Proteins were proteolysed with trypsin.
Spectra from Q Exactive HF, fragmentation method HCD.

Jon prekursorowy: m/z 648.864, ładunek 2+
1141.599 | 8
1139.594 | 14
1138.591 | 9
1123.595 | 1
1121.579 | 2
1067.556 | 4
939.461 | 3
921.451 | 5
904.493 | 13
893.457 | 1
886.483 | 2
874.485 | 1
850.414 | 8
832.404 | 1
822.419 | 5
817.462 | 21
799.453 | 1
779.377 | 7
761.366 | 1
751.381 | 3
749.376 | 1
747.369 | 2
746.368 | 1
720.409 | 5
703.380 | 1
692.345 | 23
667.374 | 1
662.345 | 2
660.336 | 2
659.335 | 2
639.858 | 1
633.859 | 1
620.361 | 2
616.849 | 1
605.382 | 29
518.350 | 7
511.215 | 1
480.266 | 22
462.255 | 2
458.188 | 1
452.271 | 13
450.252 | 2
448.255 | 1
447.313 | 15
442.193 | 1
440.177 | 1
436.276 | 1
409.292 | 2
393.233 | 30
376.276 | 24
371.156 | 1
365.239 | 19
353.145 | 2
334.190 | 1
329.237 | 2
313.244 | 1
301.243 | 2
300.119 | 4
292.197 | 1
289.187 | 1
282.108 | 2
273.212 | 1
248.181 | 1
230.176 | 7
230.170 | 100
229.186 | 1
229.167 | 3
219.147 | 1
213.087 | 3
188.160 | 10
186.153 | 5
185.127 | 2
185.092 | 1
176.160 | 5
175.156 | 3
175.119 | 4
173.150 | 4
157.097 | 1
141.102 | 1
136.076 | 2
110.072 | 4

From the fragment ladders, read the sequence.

Precursor m/z = 648.864, charge = 2+, neutral mass = 1295.713 Da.

From the C-terminus, the y series, with water plus one proton (19.018) as its origin:
y1 376.276: +357.258 = K(+229.16)
y2 447.313: +71.037 = A
y3 518.350: +71.037 = A
y4 605.382: +87.032 = S
y5 720.409: +115.027 = D
y6 817.462: +97.053 = P
y7 904.493: +87.031 = S
How far from the last y ion to MH+? 392.23 = Y with the terminal +229.16

b ladder (N-terminus first), start = proton (1.007):
b1 393.233: +392.226 = Y with the terminal +229.16
b2 480.266: +87.033 = S
b4 692.345: +212.079 = a gap that may be D + P (this step gives no order)
b5 779.377: +87.032 = S
b6 850.414: +71.037 = A
b7 921.451: +71.037 = A
Subtract the last b ion from the whole peptide (MH+, less water): 357.26 = K(+229.16)

It matches [+229.1629]-YSPDSAAK[+229.1629], which is 1295.713 Da by calculation.

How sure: 99%
Fragment matches: 376.28 -> y1, 447.31 -> y2, 518.35 -> y3, 605.38 -> y4, 720.41 -> y5, 817.46 -> y6, 904.49 -> y7, 393.23 -> b1, 480.27 -> b2, 692.35 -> b4, 779.38 -> b5, 850.41 -> b6, 921.45 -> b7, 703.38 -> y5-NH3, 799.45 -> y6-H2O, 886.48 -> y7-H2O, 462.26 -> b2-H2O, 761.37 -> b5-H2O, 832.40 -> b6-H2O, 365.24 -> a1, 452.27 -> a2, 751.38 -> a5, 822.42 -> a6, 893.46 -> a7, 639.86 -> p-H2O^2+, 157.10 -> int SP-CO, 185.09 -> int SP, 213.09 -> int PD, 282.11 -> int SPD-H2O, 300.12 -> int SPD, 371.16 -> int PDSA, 442.19 -> int PDSAA, 136.08 -> immonium Y, 230.17 -> tag ion